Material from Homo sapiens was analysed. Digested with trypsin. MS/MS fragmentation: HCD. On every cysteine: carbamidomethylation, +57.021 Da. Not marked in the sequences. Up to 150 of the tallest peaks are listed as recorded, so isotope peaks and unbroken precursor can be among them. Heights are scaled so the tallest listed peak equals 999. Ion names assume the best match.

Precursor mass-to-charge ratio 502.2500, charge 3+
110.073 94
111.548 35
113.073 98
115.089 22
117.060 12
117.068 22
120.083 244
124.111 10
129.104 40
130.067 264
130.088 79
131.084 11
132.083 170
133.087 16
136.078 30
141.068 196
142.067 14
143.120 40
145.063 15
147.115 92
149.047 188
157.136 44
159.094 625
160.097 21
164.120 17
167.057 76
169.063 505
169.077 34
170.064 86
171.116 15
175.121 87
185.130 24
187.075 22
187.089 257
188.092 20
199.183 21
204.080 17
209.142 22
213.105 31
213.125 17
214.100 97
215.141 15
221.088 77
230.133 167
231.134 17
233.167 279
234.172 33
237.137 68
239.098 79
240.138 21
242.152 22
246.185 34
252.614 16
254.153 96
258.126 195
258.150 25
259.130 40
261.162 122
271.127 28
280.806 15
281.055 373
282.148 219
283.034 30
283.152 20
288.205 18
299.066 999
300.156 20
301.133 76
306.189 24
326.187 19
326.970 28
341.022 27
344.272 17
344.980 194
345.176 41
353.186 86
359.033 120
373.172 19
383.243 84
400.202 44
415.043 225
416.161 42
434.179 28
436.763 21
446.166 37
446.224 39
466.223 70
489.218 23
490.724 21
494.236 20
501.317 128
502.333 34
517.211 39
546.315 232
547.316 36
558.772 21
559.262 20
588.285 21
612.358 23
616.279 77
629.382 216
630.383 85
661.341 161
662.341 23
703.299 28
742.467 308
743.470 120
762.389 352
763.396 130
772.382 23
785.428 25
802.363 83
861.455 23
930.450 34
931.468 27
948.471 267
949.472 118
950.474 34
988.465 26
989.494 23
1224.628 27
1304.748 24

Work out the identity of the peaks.
y1 +K = 147.115 | y2 +V = 246.185 | y3 +H = 383.243 | y4 +Y = 546.315 | y5 +D = 661.341 | y6 +T = 762.389 | y7 +W = 948.471 | b2 +[Acetyl]-SG = 187.075 | b3 +I = 300.156 | y1-H2O = 129.104 | y1-NH3 = 130.088 | y7-NH3²⁺ = 466.223 | y8-H2O²⁺ = 558.772 | y8-NH3²⁺ = 559.262 | b2-H2O = 169.063 | b3-H2O = 282.148 | b4-H2O = 353.186 | int(GIA) = 242.152 | int(YHV) = 400.202 | int(DYH) = 416.161 | int(TDYH) = 517.211 | Imm-H = 110.073 | Imm-Y = 136.078 | Imm-W = 159.094 | Imm-W 13C = 160.097 | b3-H2O 13C = 283.152 | y4 13C = 547.316 | y5 13C = 662.341 | y6 13C = 763.396 | y7 13C = 949.472 | y7 13C2 = 950.474

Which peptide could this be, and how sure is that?
1) [Acetyl]-SGIAWWTDYHVK	very high, 99%

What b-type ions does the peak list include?
b2 and b3.